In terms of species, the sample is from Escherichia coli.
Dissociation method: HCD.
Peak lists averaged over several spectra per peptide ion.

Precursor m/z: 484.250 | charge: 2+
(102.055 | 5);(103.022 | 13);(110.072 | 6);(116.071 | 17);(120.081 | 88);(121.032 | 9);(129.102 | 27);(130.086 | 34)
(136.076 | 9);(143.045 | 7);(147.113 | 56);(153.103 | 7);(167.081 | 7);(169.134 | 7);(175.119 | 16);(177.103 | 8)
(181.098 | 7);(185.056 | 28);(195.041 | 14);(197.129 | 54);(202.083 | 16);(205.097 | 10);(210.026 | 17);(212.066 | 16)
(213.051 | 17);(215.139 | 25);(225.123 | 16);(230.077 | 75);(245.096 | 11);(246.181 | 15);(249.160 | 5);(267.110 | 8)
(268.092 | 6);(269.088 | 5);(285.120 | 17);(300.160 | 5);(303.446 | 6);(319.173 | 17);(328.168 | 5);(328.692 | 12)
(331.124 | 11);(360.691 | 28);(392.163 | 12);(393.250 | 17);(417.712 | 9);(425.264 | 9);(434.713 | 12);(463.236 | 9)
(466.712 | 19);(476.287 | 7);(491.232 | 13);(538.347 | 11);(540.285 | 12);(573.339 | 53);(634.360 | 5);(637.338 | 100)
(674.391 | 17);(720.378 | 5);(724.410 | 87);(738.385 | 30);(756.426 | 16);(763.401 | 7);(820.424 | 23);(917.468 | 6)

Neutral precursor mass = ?
The value is 966.485 Da, the product of (m/z − 1.00728) and 2.

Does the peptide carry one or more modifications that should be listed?
Yes. What should be reported: oxidation on M5.

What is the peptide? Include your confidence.
FGEQM[Oxidation]IVK (secure, 99%)

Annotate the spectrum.
mz,ion
147.113,y1
246.181,y2
634.360,y5
763.401,y6
820.424,y7
205.097,b2
129.102,y1-H2O
130.086,y1-NH3
756.426,y7-CH4SO
177.103,a2
102.055,imm. E
120.081,imm. F

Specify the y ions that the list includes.
y1, y2, y5, y6 and y7.